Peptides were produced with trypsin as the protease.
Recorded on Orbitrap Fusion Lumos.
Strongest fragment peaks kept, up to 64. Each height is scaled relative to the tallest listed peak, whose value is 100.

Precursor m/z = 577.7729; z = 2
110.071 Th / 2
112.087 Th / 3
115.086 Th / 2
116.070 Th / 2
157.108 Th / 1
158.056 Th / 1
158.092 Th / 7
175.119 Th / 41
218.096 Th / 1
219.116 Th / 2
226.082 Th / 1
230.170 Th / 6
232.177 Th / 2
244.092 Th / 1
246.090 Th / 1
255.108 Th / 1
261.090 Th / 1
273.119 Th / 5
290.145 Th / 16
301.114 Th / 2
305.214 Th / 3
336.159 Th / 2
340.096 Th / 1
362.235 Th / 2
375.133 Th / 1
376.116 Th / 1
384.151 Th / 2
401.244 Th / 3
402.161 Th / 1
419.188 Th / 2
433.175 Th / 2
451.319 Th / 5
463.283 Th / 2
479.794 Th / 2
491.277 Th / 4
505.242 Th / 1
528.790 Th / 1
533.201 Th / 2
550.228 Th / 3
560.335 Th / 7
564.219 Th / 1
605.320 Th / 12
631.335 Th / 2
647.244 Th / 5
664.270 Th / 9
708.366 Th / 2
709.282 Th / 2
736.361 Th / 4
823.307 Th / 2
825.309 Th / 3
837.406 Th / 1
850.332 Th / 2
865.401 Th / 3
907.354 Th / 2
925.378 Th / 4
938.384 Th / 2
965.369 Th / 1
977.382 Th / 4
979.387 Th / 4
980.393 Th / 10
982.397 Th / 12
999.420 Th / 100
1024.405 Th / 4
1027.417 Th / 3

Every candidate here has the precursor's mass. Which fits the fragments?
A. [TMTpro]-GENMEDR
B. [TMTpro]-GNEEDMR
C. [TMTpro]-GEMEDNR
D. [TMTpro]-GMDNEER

Answer: A, [TMTpro]-GENMEDR. A count of matched b and y ions gives 10 for A, 4 for B, 4 for C and 2 for D.

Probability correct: 0.99
Assignments: imm(R-NH3) (112.087), y1-H2O (157.108), y1-NH3 (158.092), y1 (175.119), y2-NH3 (273.119), y2 (290.145), whole tag (305.214), b1 (362.235), int. ENM (375.133), int. MED (376.116), y3-NH3 (402.161), y3 (419.188), a2 (463.283), b2 (491.277), y4-NH3 (533.201), y4 (550.228), b3 (605.320), y5-NH3 (647.244), y5 (664.270), a4 (708.366), b4 (736.361), a5 (837.406), b5 (865.401)